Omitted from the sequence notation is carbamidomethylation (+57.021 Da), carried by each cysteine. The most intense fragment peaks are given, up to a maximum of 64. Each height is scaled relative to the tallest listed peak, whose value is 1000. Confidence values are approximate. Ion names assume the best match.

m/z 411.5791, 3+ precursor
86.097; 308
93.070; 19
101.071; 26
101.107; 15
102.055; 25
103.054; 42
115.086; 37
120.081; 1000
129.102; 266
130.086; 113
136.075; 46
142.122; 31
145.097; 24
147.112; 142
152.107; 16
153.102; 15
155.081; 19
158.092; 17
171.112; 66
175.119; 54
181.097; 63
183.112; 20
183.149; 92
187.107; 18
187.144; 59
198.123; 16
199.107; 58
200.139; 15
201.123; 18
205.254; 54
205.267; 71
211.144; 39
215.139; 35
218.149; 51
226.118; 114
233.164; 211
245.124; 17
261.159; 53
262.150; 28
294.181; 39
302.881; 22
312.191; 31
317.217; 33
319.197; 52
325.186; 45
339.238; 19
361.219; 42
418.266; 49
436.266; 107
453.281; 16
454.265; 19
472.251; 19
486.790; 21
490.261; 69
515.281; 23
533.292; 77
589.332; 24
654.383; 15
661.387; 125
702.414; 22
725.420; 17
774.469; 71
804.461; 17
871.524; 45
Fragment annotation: 120.081 immonium F, 86.097 immonium L/I, 129.102 y1-H2O, 233.164 a2, 147.112 y1, 661.387 y6, 130.086 y1-NH3, 436.266 y8++, 183.149 internal PL-CO, 533.292 y5, 774.469 y7, 171.112 internal TP-CO, 181.097 internal TP-H2O, 187.144 internal LT-CO, 199.107 internal TP, 261.159 b2, 319.197 y3, 218.149 y2, 418.266 y4, 871.524 y8, 211.144 internal PL, 294.181 internal LTP-H2O, 215.139 internal LT, 312.191 internal LTP, 515.281 y5-H2O, 486.790 y9++, 339.238 internal PLK, 454.265 internal PLKD, 201.123 y2-NH3, 101.107 immonium K, 200.139 y2-H2O, 654.383 internal PLKDVT
Candidate: FLTPLKDVTAK (0.99)
Modifications: none | Explained intensity: 76% | Bonds covered: 9 of 10 | From protein: Titin (Ttn, A2ASS6) | Order not fixed by the main ion series: F1-L2
Probably mixed in: KVPQVSTPTLVEVSR [z=4] - 175.119 y1, 262.150 y2, 361.219 y3, 453.281 b4, 490.261 y4, 589.332 y5, 702.414 y6

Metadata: Sample origin: Mus musculus. Proteolytic enzyme: trypsin. Instrument = Q Exactive; fragmentation = HCD.